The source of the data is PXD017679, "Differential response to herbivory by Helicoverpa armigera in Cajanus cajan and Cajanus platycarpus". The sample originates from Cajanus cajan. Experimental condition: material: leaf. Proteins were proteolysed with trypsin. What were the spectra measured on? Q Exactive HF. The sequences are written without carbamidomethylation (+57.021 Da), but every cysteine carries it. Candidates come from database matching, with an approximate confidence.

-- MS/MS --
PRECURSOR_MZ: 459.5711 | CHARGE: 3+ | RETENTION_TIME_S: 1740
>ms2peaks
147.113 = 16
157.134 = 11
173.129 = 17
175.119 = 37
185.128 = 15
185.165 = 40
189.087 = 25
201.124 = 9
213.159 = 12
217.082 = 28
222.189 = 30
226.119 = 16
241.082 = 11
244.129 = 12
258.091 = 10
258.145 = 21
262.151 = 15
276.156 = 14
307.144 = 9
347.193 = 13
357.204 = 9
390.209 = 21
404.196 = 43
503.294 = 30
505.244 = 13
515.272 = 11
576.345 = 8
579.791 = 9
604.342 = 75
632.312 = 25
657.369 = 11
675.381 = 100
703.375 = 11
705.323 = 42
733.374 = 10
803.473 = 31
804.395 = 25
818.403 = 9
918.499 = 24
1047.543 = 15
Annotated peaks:
175.119 → y1
262.151 → y2
390.209 → y3
503.294 → y4
604.342 → y5
675.381 → y6
803.473 → y7
918.499 → y8
1047.543 → y9
632.312 → y11++
201.124 → b2
657.369 → y6-H2O
515.272 → y9-H2O++
579.791 → y10-H2O++
173.129 → a2
189.087 → int SE-CO
217.082 → int SE
244.129 → int DK
Likeliest peptide: LSEEDKATLQSR
Probability correct: 99%
Modifications: none; Formula: C56H97N17O23; Theoretical neutral mass: 1375.6943 Da; Precursor error: -2.1 ppm; Cleavages seen: 11 of 11; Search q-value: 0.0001; Organism: Cajanus cajan; Residues the ladder does not order: none